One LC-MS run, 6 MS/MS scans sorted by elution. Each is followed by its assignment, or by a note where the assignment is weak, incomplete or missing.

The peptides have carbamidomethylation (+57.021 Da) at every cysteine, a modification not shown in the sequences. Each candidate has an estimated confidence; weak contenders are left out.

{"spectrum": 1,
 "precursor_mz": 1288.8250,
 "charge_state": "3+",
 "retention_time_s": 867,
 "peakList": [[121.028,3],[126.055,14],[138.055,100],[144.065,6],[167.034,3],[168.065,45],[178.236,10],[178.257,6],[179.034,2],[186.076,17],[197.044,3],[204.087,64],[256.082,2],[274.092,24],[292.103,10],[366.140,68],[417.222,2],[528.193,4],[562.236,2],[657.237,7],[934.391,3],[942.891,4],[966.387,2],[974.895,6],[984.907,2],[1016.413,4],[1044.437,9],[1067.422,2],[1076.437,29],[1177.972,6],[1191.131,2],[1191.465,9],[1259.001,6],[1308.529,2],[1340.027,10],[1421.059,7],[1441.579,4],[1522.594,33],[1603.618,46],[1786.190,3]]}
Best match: none found

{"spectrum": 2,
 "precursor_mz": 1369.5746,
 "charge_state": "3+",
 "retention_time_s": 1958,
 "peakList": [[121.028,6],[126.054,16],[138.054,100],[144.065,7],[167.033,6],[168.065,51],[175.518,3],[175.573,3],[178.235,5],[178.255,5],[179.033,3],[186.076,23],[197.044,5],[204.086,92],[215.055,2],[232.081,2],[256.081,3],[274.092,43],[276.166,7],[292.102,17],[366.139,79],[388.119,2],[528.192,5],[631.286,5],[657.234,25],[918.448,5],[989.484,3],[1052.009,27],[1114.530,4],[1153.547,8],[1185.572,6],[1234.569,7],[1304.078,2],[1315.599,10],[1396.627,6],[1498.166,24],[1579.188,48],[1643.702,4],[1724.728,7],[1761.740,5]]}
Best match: KVCQDCPLLAPLN[+2204.7724]DTR as its M+2 isotope (prob. 90%)
Calculated mass: 4103.7067 Da
Backbone bonds with an ion: 4 of 15
Stretches of unproven order: K1-D5, C6-L9, P11-D14, T15-R16
Interpreted peaks:
mz,ion
276.166,y2 +TR
631.286,b5
1114.530,b9
1185.572,b10 +A
138.054,ox HexNAc fragment
144.065,ox HexNAc fragment
168.065,ox HexNAc-2H2O
186.076,ox HexNAc-H2O
204.086,ox HexNAc
274.092,ox NeuAc-H2O
292.102,ox NeuAc
366.139,ox HexHexNAc
528.192,ox Hex2HexNAc
657.234,ox HexHexNAcNeuAc
1052.009,Y1++
1153.547,Y2++
1234.569,Y3++
1315.599,Y4++
1396.627,Y5++

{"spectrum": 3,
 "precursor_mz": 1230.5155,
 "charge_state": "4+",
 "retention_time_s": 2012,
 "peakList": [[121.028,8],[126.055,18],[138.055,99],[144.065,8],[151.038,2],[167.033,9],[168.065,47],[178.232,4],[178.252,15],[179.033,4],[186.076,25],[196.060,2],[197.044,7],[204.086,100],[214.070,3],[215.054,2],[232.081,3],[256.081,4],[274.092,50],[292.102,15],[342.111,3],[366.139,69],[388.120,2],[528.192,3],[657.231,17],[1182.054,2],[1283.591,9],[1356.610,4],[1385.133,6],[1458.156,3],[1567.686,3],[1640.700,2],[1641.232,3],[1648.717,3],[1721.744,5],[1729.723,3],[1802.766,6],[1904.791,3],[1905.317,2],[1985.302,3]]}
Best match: no peptide assigned

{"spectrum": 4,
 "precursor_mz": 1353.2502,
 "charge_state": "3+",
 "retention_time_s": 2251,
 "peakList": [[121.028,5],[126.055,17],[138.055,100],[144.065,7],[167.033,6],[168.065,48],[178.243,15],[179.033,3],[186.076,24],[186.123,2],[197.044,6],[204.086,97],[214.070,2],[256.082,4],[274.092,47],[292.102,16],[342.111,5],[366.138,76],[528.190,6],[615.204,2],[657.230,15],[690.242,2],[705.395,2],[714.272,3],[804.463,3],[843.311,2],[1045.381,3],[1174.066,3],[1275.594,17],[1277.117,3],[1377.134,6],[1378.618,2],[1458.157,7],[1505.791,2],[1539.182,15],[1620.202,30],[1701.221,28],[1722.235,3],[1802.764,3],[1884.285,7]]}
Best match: LAGKPTHVN[+1710.5977]VSVVMAEVDGTCY (prob. 90%)
Calculated mass: 4056.7325 Da
Backbone bonds with an ion: 7 of 21
Stretches of unproven order: L1-H7, N9-V13, M14-A15, D18-T20, C21-Y22
Interpreted peaks:
mz,ion
342.111,y2 +CY
615.204,y5 +DGT
714.272,y6 +V
843.311,y7 +E
1045.381,y9 +MA
705.395,b7
804.463,b8 +V
138.055,ox HexNAc fragment
144.065,ox HexNAc fragment
168.065,ox HexNAc-2H2O
186.076,ox HexNAc-H2O
204.086,ox HexNAc
274.092,ox NeuAc-H2O
292.102,ox NeuAc
366.138,ox HexHexNAc
528.190,ox Hex2HexNAc
657.230,ox HexHexNAcNeuAc
1174.066,Y0++
1275.594,Y1++
1377.134,Y2++
1458.157,Y3++
1539.182,Y4++
1620.202,Y5++
186.123,int GK

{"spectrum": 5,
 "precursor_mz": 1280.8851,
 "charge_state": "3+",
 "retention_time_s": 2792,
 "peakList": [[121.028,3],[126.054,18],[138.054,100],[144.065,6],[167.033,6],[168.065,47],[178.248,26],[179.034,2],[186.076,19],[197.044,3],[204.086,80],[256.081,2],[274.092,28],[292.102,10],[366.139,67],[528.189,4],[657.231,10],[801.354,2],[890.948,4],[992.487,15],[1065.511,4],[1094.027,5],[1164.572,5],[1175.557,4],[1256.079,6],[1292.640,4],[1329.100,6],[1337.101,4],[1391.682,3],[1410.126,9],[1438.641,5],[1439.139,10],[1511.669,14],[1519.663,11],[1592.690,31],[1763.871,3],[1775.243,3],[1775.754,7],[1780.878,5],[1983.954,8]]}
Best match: DLQSLEDILHQVEN[+2059.7349]K (prob. 90%)
Calculated mass: 3839.6352 Da
Backbone bonds with an ion: 3 of 14
Stretches of unproven order: D1-D7, I8-H10, V12-K15
Interpreted peaks:
mz,ion
801.354,b7
1164.572,b10 +ILH
1292.640,b11 +Q
138.054,ox HexNAc fragment
144.065,ox HexNAc fragment
168.065,ox HexNAc-2H2O
186.076,ox HexNAc-H2O
204.086,ox HexNAc
274.092,ox NeuAc-H2O
292.102,ox NeuAc
366.139,ox HexHexNAc
528.189,ox Hex2HexNAc
657.231,ox HexHexNAcNeuAc
890.948,Y0++
992.487,Y1++
1065.511,Y1+Fuc++
1094.027,Y2++
1256.079,Y4++
1337.101,Y5++
1780.878,Y0
1983.954,Y1

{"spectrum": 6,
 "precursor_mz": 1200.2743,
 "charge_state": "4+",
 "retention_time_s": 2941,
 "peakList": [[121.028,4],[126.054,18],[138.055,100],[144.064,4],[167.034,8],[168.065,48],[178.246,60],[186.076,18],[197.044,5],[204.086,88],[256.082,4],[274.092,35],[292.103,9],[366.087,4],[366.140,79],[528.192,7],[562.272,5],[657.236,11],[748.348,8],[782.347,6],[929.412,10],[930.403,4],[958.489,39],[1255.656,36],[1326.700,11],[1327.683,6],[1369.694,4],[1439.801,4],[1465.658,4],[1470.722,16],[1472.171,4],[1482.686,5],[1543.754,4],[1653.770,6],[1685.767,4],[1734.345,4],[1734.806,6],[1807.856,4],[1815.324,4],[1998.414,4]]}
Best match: NPNNDQVFPN[+2059.7349]GTLAPSIPIWGGSWR as its M+1 isotope (prob. 90%)
Calculated mass: 4796.0758 Da
Backbone bonds with an ion: 8 of 24
Stretches of unproven order: N1-V7, P9-T12, P15-I17, P18-I19, G21-R25
Interpreted peaks:
mz,ion
562.272,y5
748.348,y6 +W
958.489,y8 +PI
1255.656,y11 +PSI
1326.700,y12 +A
1439.801,y13 +L
782.347,b7
929.412,b8 +F
1482.686,b14
1465.658,b14-NH3
138.055,ox HexNAc fragment
144.064,ox HexNAc fragment
168.065,ox HexNAc-2H2O
186.076,ox HexNAc-H2O
204.086,ox HexNAc
274.092,ox NeuAc-H2O
292.103,ox NeuAc
366.140,ox HexHexNAc
528.192,ox Hex2HexNAc
657.236,ox HexHexNAcNeuAc
1470.722,Y1++
1543.754,Y1+Fuc++
1815.324,Y5++

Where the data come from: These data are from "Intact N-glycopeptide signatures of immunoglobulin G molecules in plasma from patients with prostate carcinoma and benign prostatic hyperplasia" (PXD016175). The sample was taken from Homo sapiens. Protease: trypsin. Precursors were fragmented using HCD; instrument: Orbitrap Fusion Lumos.